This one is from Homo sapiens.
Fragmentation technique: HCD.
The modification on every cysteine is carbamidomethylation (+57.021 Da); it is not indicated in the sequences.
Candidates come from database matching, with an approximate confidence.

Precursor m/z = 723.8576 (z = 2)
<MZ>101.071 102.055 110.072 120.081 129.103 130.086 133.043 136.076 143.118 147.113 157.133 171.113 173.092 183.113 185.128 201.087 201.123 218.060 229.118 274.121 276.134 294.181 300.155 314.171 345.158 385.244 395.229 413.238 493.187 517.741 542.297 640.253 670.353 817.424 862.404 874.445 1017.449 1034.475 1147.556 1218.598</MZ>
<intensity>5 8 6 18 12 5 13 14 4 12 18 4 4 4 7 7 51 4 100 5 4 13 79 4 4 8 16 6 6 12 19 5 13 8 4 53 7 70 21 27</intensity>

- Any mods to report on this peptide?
  No modifications to list.

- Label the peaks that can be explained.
  m/z 147.11: y1 +K
m/z 294.18: y2 +F
m/z 395.23: y3 +T
m/z 542.30: y4 +F
m/z 670.35: y5 +Q
m/z 817.42: y6 +F
m/z 874.45: y7 +G
m/z 1034.48: y8 +C
m/z 517.74: y8²⁺
m/z 1147.56: y9 +L
m/z 1218.60: y10 +A
m/z 229.12: b2 +VE
m/z 300.16: b3 +A
m/z 413.24: b4 +L
m/z 129.10: y1-H2O
m/z 130.09: y1-NH3
m/z 1017.45: y8-NH3
m/z 201.12: a2
m/z 385.24: a4
m/z 157.13: internal AL-CO
m/z 173.09: internal EA-CO
m/z 185.13: internal AL
m/z 201.09: internal EA
m/z 218.06: internal CG
m/z 274.12: internal LC
m/z 276.13: internal FQ
m/z 314.17: internal EAL
m/z 345.16: internal ALC
m/z 493.19: internal CGFQ
m/z 101.07: Imm-Q
m/z 102.06: Imm-E
m/z 120.08: Imm-F
m/z 133.04: Imm-C(cam)

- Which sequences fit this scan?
  VEALCGFQFTFK - firm

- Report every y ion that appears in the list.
  y1, y2, y3, y4, y5, y6, y7, y8, y9 and y10.

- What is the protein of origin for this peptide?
  DnaJ homolog subfamily A member 2 (DNAJA2, O60884), residues 276 to 287.